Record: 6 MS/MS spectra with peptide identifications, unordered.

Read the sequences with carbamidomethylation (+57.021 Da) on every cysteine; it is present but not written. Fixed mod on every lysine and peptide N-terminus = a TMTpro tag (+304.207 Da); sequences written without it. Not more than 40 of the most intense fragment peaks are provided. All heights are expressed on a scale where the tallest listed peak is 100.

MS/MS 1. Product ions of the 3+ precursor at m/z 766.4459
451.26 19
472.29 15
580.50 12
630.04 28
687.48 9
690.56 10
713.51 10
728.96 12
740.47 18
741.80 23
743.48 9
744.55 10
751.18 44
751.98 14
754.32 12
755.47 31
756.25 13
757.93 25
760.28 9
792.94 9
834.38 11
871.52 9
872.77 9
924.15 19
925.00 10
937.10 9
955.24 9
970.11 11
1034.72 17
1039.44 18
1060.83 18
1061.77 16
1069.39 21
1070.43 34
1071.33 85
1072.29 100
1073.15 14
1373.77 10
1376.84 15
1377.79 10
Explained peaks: y1 +K 451.26, y4++ +FEK 580.50, y5++ +V 630.04, y6 +D 1373.77, y6++ 687.48, b4 740.47, b7 +LAD 1039.44, b11++ 924.15
Best hit: GTNYLADVFEKK [good, 90%]
Elemental formula: C87[13C]21H172N18[15N]6O29; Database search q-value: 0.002; Residues the ladder does not order: G1-Y4, L5-A6, F9-K11

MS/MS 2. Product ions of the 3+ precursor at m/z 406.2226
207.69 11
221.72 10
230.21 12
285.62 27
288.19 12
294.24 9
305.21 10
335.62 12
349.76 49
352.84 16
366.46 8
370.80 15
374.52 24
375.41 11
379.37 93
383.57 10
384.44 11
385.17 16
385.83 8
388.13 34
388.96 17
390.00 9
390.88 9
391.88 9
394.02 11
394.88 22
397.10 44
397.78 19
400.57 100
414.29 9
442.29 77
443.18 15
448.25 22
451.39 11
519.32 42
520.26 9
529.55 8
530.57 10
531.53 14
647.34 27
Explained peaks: y2 +LR 288.19, y3 +C 448.25, y4 +A 519.32, y5 +Q 647.34, y6++ +Q 388.13, b1 +H 442.29, b1++ 221.72, b3++ +QQ 349.76, b4++ +A 385.17, a1 414.29, p-H2O+++ 400.57, b1 M+1 443.18, y4 M+1 520.26
Best hit: HQQACLR [firm, 98%]
Elemental formula: C44[13C]7H86N16[15N]2O14S; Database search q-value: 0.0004; Residues the ladder does not order: L6-R7

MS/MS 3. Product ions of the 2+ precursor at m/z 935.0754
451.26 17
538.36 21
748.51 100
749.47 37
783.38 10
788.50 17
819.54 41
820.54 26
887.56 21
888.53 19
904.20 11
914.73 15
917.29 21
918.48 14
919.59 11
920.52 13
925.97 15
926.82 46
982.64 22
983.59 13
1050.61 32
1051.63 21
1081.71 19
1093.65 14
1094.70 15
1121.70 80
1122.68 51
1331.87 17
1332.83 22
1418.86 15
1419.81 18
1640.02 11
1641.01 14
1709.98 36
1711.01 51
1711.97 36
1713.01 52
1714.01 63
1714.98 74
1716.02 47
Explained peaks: y1 +K 451.26, y2 +S 538.36, y4 +PL 748.51, y5 +A 819.54, y6 +Y 982.64, y7 +V 1081.71, b4 788.50, b5 +V 887.56, b6 +Y 1050.61, b7 +A 1121.70, b9 +PL 1331.87, b10 +S 1418.86, a7 1093.65, p-H2O++ 925.97, y4 M+1 749.47, y5 M+1 820.54, y6 M+1 983.59, b6 M+1 1051.63, b7 M+1 1122.68
Best hit: REVVVYAPLSK [firm, 99%]
Elemental formula: C74[13C]14H147N17[15N]4O22; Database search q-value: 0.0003; Residues the ladder does not order: R1-V4, P8-L9

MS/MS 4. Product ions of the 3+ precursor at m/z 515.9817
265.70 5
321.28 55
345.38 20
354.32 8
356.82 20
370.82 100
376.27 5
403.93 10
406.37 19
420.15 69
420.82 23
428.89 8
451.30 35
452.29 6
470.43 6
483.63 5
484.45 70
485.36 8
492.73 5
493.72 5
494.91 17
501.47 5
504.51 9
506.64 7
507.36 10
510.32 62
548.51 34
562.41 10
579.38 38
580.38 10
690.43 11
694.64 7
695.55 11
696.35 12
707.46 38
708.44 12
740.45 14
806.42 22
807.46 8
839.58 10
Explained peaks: y1 +K 451.30, y2 +Q 579.38, y3 +Q 707.46, y3++ 354.32, y4 +V 806.42, y4++ 403.93, b1 +A 376.27, b3++ +HQ 321.28, b4 +V 740.45, b4++ 370.82, b5 +V 839.58, b5++ 420.15, b6++ +Q 484.45, b7++ +Q 548.51, y2-NH3 562.41, y3-NH3 690.43, p-H2O+++ 510.32, y1 M+1 452.29, y2 M+1 580.38, y3 M+1 708.44, y4 M+1 807.46
Best hit: AHQVVQQK [firm, 99%]
Elemental formula: C56[13C]14H118N16[15N]4O18; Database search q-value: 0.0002; Residues the ladder does not order: H2-Q3

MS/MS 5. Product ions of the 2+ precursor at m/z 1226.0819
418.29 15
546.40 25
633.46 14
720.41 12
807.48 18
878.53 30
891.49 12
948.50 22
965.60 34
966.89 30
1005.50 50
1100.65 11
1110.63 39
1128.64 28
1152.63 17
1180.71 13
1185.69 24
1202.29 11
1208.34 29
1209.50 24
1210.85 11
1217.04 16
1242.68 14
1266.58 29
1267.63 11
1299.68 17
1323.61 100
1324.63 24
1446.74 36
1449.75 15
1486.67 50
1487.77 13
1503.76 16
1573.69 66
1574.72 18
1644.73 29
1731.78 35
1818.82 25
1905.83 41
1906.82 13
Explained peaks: y9 891.49, y11 +GG 1005.50, y12 +F 1152.63, y14 +GG 1266.58, y15 +G 1323.61, y16 +Y 1486.67, y17 +S 1573.69, y18 +A 1644.73, y19 +S 1731.78, y20 +S 1818.82, y21 +S 1905.83, b1 +L 418.29, b2 +Q 546.40, b3 +S 633.46, b4 +S 720.41, b5 +S 807.48, b6 +A 878.53, b7 +S 965.60, b8 +Y 1128.64, b9 +G 1185.69, b10 +G 1242.68, b11 +G 1299.68, b12 +F 1446.74, b13 +G 1503.76, b8-H2O 1110.63, a8 1100.65, y10 or b7-NH3 948.50, p-H2O++ 1217.04, y14 M+1 1267.63, y15 M+1 1324.63, y16 M+1 1487.77, y17 M+1 1574.72, y21 M+1 1906.82
Best hit: LQSSSASYGGGFGGGSCQLGGGR [firm, 99%]
Elemental formula: C95[13C]7H160N30[15N]2O36S; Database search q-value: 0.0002; Residues the ladder does not order: G15-R23

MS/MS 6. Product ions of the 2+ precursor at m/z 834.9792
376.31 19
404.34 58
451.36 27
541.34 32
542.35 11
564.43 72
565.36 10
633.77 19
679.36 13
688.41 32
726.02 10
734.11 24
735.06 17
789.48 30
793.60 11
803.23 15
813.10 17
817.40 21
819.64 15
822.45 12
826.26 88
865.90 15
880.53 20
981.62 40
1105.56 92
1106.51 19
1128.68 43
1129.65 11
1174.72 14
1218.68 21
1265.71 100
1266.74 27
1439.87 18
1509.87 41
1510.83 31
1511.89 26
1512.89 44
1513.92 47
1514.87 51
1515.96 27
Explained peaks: y1 +K 451.36, y2 +L 564.43, y3 +D 679.36, y4 +N 793.60, y5 +S 880.53, y6 +T 981.62, y7 +F 1128.68, y8 +H 1265.71, b1 +V 404.34, b2 +H 541.34, b3 +F 688.41, b4 +T 789.48, b7 +SND 1105.56, b8 +L 1218.68, a1 376.31, p-H2O++ 826.26, b2 M+1 542.35, y2 M+1 565.36, b7 M+1 1106.51, y7 M+1 1129.65, y8 M+1 1266.74
Best hit: VHFTSNDLK [firm, 99%]
Elemental formula: C63[13C]14H123N15[15N]4O21; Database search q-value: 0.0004; Residues the ladder does not order: none

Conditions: The sample was taken from Homo sapiens. Sample details: strain: HEK293A; material: cells; extract: streptavidin pulldown of biotinylated proteins; multiplexed conditions: Galphaq(Q209L)-TurboID, Galphaq(wild type)-TurboID, TurboID-CaaX control. Peptides were produced with trypsin as the protease. Data were collected with CID fragmentation on Orbitrap Fusion. Low-resolution MS/MS; allow 0.5 m/z on fragment masses.